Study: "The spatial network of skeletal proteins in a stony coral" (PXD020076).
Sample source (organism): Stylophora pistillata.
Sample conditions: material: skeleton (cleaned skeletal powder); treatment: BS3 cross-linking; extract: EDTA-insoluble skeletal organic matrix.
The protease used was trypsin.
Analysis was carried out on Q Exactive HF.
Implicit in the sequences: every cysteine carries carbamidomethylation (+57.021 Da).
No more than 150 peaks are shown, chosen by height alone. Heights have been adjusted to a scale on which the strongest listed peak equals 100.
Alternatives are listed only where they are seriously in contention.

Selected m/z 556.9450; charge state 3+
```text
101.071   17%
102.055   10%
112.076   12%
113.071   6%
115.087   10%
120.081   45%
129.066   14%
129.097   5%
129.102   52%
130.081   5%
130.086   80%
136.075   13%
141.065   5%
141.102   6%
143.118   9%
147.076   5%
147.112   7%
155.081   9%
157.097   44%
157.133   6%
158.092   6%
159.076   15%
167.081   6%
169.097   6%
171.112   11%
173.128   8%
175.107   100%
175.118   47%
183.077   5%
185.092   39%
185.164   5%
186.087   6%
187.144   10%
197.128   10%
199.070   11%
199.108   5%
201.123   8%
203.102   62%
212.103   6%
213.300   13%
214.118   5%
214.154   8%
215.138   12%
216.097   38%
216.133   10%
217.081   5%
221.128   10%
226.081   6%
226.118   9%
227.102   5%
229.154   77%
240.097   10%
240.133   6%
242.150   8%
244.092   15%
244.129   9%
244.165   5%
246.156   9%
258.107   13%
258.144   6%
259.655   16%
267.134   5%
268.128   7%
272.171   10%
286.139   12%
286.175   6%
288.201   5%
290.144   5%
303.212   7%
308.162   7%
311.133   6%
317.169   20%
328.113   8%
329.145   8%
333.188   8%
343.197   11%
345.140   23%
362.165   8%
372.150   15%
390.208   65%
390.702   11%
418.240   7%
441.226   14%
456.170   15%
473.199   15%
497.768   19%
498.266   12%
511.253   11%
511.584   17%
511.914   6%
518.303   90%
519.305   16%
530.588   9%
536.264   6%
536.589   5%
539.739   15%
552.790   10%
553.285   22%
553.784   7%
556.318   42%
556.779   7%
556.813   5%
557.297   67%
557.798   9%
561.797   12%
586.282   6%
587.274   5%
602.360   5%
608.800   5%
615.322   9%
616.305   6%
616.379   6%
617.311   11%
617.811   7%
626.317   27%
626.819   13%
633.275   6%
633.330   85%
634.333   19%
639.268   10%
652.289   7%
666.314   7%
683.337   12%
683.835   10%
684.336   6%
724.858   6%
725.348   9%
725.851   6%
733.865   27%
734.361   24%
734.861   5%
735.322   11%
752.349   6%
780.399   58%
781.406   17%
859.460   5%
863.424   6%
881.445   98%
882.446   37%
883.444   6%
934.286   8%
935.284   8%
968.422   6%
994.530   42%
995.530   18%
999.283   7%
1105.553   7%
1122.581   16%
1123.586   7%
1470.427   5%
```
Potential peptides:
1. TTTNEQITFN(deam)KGSAR, 99%
Modifications: deamidation on N10 | Theoretical neutral mass: 1667.8115 Da | Precursor mass error: +1.0 ppm | Backbone bonds with an ion: 13 of 14 | Taxon: Stylophora pistillata | Observed mass: 1667.813 Da
What each peak is: 175.118 [y1], 246.156 [y2], 333.188 [y3], 390.208 [y4], 518.303 [y5], 259.655 [y5^2+], 633.330 [y6], 317.169 [y6^2+], 780.399 [y7], 390.702 [y7^2+], 881.445 [y8], 441.226 [y8^2+], 994.530 [y9], 497.768 [y9^2+], 1122.581 [y10], 561.797 [y10^2+], 626.317 [y11^2+], 683.337 [y12^2+], 733.865 [y13^2+], 203.102 [b2], 158.092 [y1-NH3], 615.322 [y6-H2O], 616.305 [y6-NH3], 308.162 [y6-H2O^2+], 1105.553 [y10-NH3], 552.790 [y10-H2O^2+], 553.285 [y10-NH3^2+], 617.311 [y11-H2O^2+], 724.858 [y13-H2O^2+], 725.348 [y13-NH3^2+], 185.092 [b2-H2O], 286.139 [b3-H2O], 175.107 [a2], 141.065 [int. SA-H2O], 159.076 [int. SA], 187.144 [int. IT-CO], 197.128 [int. IT-H2O], 214.154 [int. QI-CO], 215.138 [int. IT], 216.097 [int. TN], 216.133 [int. N(deam)K-CO], 226.081 [int. NE-H2O], 240.097 [int. EQ-H2O], 242.150 [int. QI], 244.092 [int. NE], 244.129 [int. N(deam)K], 258.107 [int. EQ], 343.197 [int. QIT], 345.140 [int. TNE], 372.150 [int. NEQ], 473.199 [int. TNEQ], 101.071 [immonium Q], 102.055 [immonium E], 120.081 [immonium F], 498.266 [y9^2+ iso1], 519.305 [y5 iso1], 553.784 [y10-NH3^2+ iso1], 617.811 [y11-H2O^2+ iso1], 626.819 [y11^2+ iso1], 634.333 [y6 iso1], 683.835 [y12^2+ iso1], 684.336 [y12^2+ iso2], 725.851 [y13-NH3^2+ iso1], 734.361 [y13^2+ iso1], 734.861 [y13^2+ iso2], 781.406 [y7 iso1], 882.446 [y8 iso1], 883.444 [y8 iso2], 995.530 [y9 iso1], 1123.586 [y10 iso1]